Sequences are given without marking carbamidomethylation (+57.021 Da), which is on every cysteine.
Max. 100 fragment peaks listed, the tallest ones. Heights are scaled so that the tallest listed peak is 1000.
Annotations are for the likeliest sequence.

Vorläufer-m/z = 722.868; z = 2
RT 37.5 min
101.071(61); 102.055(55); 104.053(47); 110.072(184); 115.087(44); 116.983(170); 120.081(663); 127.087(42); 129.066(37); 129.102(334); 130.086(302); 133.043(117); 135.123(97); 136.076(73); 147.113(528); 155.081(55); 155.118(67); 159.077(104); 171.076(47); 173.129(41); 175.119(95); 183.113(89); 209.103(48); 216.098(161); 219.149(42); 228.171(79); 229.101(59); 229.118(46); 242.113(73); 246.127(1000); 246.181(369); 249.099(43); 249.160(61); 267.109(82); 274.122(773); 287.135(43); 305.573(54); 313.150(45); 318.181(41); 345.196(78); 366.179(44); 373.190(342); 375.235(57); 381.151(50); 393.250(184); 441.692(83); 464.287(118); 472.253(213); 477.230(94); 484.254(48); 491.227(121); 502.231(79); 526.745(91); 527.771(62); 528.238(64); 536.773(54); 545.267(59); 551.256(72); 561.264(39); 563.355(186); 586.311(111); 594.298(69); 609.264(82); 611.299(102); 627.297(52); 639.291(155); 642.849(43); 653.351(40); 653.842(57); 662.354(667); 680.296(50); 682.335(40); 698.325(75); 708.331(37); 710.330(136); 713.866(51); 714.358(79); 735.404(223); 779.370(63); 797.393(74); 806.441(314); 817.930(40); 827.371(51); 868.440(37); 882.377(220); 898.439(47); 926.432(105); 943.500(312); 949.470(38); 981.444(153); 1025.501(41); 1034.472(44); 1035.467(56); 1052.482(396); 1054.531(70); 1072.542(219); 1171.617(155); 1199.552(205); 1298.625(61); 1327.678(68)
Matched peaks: 147.11 (y1 +K); 246.18 (y2 +V); 393.25 (y3 +F); 464.29 (y4 +A); 563.36 (y5 +V); 735.40 (y7 +GD); 806.44 (y8 +A); 943.50 (y9 +H); 472.25 (y9^2); 1072.54 (y10 +E); 536.77 (y10^2); 1171.62 (y11 +V); 586.31 (y11^2); 642.85 (y12^2 +L); 274.12 (b2 +CL); 373.19 (b3 +V); 502.23 (b4 +E); 639.29 (b5 +H); 710.33 (b6 +A); 882.38 (b8 +GD); 441.69 (b8^2); 981.44 (b9 +V); 491.23 (b9^2); 1052.48 (b10 +A); 526.75 (b10^2); 1199.55 (b11 +F); 1298.63 (b12 +V); 129.10 (y1-H2O); 130.09 (y1-NH3); 228.17 (y2-H2O); 1054.53 (y10-H2O); 527.77 (y10-H2O^2); 1034.47 (b10-H2O); 133.04 (a1); 246.13 (a2); 345.20 (a3); 611.30 (a5); 682.34 (a6); 713.87 (precursor-H2O^2); 714.36 (precursor-NH3^2); 101.07 (int(AG-CO)); 129.07 (int(AG)); 209.10 (int(HA)); 229.12 (int(VE)); 249.10 (int(EH-H2O)); 267.11 (int(EH)); 318.18 (int(VAF)); 366.18 (int(VEH)); 381.15 (int(HAGD)); 102.06 (immonium E); 110.07 (immonium H); 120.08 (immonium F); 1035.47 (b10-H2O M+1)
Possible sequences: {"CLVEHAGDVAFVK": "99%"}
Calculated monoisotopic mass: 1443.7180 Da | Intensity explained: 73% | Bonds covered: 11 of 12 | Source protein: Melanotransferrin (Meltf, Q9R0R1) | Position in protein: 562-574

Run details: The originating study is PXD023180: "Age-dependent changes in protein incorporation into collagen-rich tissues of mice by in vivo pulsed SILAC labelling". The biological source of the sample is Mus musculus. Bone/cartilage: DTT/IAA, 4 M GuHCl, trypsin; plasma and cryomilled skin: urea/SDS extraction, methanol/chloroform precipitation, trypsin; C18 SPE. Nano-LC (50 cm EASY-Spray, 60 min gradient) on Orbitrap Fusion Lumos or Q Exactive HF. Sample conditions: treatment: pulsed SILAC heavy lysine diet. For digestion, trypsin was used. Tandem mass spectra were obtained by HCD.